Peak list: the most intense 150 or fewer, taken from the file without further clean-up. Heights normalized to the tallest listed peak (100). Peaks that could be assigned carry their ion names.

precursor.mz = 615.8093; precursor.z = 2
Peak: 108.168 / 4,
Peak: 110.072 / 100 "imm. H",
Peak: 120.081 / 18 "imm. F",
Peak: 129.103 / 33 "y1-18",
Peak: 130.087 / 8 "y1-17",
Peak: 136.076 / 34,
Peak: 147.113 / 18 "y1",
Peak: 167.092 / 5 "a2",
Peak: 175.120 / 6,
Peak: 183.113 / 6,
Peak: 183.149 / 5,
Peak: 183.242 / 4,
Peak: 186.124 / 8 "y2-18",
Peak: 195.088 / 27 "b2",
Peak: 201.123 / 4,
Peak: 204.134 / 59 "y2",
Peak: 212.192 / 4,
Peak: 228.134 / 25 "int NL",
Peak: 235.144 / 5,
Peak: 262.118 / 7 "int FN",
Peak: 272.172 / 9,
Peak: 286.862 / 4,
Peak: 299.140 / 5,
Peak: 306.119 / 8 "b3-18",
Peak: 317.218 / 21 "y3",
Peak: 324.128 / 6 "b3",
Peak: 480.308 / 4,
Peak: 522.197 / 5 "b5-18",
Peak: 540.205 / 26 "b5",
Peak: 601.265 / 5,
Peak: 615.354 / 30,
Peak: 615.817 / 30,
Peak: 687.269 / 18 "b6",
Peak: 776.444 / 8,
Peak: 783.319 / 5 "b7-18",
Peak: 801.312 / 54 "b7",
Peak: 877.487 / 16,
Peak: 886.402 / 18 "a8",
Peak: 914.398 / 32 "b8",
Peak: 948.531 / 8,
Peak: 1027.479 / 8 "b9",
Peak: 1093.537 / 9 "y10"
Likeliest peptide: HGESEFNLLGK
Est. probability: 0.99
Not ruled out: none in contention
PTMs: none | Theoretical neutral mass: 1229.6041 Da | Bond coverage: 9 of 10 | Taxon: Homo sapiens | Observed mass: 1229.604 Da

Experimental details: Source species: Homo sapiens. Enzyme used for proteolysis: trypsin. The peptides were measured on Q Exactive HF.